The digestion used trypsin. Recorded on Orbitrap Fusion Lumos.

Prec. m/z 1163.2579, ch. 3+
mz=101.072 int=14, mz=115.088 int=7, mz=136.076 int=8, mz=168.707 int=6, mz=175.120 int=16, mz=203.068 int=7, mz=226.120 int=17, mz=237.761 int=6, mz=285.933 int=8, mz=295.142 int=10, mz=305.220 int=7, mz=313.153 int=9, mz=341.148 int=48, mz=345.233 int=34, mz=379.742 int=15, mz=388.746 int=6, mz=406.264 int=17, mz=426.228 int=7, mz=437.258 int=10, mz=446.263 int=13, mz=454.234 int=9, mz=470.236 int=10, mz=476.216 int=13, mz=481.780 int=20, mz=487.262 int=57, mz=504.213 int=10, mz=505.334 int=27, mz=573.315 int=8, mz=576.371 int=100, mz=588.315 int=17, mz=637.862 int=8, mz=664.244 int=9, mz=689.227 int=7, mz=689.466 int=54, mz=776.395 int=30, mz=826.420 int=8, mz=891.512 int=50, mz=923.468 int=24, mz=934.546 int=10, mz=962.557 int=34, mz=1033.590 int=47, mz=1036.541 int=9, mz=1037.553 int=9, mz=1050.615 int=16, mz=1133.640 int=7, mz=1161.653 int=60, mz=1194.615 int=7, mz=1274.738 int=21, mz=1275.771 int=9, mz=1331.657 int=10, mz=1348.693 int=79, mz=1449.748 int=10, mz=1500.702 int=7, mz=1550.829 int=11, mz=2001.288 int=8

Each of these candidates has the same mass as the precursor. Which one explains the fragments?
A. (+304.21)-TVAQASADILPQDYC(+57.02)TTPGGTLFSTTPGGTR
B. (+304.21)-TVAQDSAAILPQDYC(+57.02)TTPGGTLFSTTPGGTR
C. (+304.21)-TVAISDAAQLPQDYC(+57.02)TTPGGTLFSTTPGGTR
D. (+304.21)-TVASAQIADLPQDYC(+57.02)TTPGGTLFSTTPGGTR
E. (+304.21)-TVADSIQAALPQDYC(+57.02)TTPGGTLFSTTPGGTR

Result: C, (+304.21)-TVAISDAAQLPQDYC(+57.02)TTPGGTLFSTTPGGTR.

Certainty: 0.99
Assignments: imm Q 101.07 | imm Y 136.08 | y1 175.12 | int(SD) 203.07 | int(PQ) 226.12 | int(TPGG) 313.15 | int(PQD) 341.15 | b1 406.26 | int(LPQD) 454.23 | y5-NH3 470.24 | y5 487.26 | int(PQDY) 504.21 | b2 505.33 | b3 576.37 | y6 588.32 | int(PQDYC(+57.02)) 664.24 | b4 689.47 | y8 776.40 | b6 891.51 | y9 923.47 | b7 962.56 | b8 1033.59 | y10 1036.54 | y10 13C 1037.55 | b9 1161.65 | y12 1194.62 | b10 1274.74 | y14-NH3 1331.66 | y14 1348.69 | y15 1449.75